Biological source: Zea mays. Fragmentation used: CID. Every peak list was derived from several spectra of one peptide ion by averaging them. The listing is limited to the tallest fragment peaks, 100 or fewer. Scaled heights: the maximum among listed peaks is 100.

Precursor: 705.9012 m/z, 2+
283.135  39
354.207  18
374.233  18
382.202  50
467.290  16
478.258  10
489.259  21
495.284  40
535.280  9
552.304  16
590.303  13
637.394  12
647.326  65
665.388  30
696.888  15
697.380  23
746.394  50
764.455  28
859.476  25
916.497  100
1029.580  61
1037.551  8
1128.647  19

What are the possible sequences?
PGQVLGLVGTN(deam)GIGK - very high, 99%

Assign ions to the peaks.
b3+: 283.14
a4+: 354.21
y4+: 374.23
b4+: 382.20
a5+: 467.29
b5-NH3+: 478.26
y5+: 489.26
b5+: 495.28
b6-NH3+: 535.28
b6+: 552.30
y6+: 590.30
a7+: 637.39
y7+: 647.33
b7+: 665.39
prec-H2O++: 696.89
prec-NH3++: 697.38
y8+: 746.39
b8+: 764.46
y9+: 859.48
y10+: 916.50
y11+: 1029.58
b11+: 1037.55
y12+: 1128.65

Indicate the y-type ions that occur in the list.
y4, y5, y6, y7, y8, y9, y10, y11 and y12.

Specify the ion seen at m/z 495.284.
The peak at m/z 495.284 is assigned to b5+, which represents the first 5 residues (PGQVL), charge 1+.

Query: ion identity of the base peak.
m/z 916.497 corresponds to y10+, i.e. the last 10 residues (GLVGTNGIGK), charge 1+.

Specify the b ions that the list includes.
b3, b4, b5, b6, b7, b8 and b11.